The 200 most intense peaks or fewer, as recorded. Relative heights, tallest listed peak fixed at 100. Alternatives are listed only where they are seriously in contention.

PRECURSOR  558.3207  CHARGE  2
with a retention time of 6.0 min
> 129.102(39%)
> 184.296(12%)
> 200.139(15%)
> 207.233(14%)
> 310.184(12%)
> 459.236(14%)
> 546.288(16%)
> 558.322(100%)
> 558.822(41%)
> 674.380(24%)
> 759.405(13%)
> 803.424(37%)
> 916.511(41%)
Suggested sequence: AKLEKELER
Match confidence: very likely
Alternatives: none
Modifications: none | Chemical formula: C48H86N14O16 | Theoretical neutral mass: 1114.6346 Da | Matched intensity: 73% | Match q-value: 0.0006 | From protein: Valine--tRNA ligase (valS, A0A4P9C404) | Protein's organism: Eubacterium maltosivorans | Observed mass: 1114.627 Da
Labelled peaks: b2 = 200.14 | y4 = 546.29 | precursor^2+ = 558.32 | precursor^2+ isotope = 558.82 | y5 = 674.38 | y6 = 803.42 | y7 = 916.51

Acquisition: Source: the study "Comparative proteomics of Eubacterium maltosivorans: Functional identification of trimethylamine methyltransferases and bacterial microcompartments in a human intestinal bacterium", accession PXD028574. The sample comes from Eubacterium maltosivorans. Sample conditions: material: cells; medium: basal medium with 2.5 g/L peptone and 2.5 g/L yeast extract; time: late exponential phase. The digesting enzyme was trypsin. The instrument was Orbitrap Exploris 480, and the fragmentation method was HCD.